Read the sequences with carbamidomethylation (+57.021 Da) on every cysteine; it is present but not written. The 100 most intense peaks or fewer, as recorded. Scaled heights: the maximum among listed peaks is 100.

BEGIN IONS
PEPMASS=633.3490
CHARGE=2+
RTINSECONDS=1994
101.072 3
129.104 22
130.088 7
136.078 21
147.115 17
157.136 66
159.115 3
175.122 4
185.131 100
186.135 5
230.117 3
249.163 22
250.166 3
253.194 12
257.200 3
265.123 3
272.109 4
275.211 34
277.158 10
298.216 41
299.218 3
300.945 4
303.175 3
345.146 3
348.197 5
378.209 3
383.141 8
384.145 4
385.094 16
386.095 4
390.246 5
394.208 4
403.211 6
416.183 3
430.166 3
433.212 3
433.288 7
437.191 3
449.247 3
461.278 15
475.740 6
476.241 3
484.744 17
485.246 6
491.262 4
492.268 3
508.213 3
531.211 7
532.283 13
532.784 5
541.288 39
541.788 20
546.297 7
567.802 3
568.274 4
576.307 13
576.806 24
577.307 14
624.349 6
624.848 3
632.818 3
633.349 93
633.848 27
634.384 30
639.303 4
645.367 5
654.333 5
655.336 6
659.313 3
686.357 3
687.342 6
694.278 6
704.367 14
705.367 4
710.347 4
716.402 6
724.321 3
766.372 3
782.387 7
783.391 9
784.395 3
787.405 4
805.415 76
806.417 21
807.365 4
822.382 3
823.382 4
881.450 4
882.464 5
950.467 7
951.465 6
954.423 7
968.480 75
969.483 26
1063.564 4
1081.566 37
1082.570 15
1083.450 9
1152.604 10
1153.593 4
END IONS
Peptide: LALYTQDADKK
ID confidence: 0.99
Modifications: none
Calculated mass: 1264.6663 Da
Precursor mass error: +13.5 ppm
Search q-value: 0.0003
Precursor neutral mass: 1264.683 Da
Labelled peaks: 147.115: y1, 275.211: y2, 576.307: y5, 704.367: y6, 403.211: y7++, 968.480: y8, 484.744: y8++, 1081.566: y9, 541.288: y9++, 1152.604: y10, 576.806: y10++, 185.131: b2, 298.216: b3, 461.278: b4, 805.415: b7, 129.104: y1-H2O, 130.088: y1-NH3, 257.200: y2-H2O, 686.357: y6-H2O, 687.342: y6-NH3, 394.208: y7-H2O++, 950.467: y8-H2O, 475.740: y8-H2O++, 1063.564: y9-H2O, 532.283: y9-H2O++, 567.802: y10-H2O++, 787.405: b7-H2O, 157.136: a2, 433.288: a4, 624.349: p-H2O++, 633.349: p++, 230.117: int(TQ), 249.163: int(LY-CO), 265.123: int(YT), 277.158: int(LY), 345.146: int(TQD), 348.197: int(ALY), 378.209: int(LYT), 416.183: int(TQDA), 430.166: int(QDAD), 449.247: int(ALYT), 508.213: int(YTQD), 101.072: immonium Q, 136.078: immonium Y, 186.135: b2 iso1, 250.166: int(LY-CO) iso1, 299.218: b3 iso1, 476.241: y8-H2O++ iso1, 485.246: y8++ iso1, 532.784: y9-H2O++ iso1, 541.788: y9++ iso1, 577.307: y10++ iso1, 624.848: p-H2O++ iso1, 633.848: p++ iso1, 705.367: y6 iso1, 806.417: b7 iso1, 951.465: y8-H2O iso1, 969.483: y8 iso1, 1082.570: y9 iso1

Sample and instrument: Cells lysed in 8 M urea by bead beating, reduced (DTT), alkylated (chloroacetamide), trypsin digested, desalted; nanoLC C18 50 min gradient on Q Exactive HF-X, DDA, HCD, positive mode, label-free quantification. Proteins were digested with trypsin. The instrument was Q Exactive HF-X, and the fragmentation method was HCD.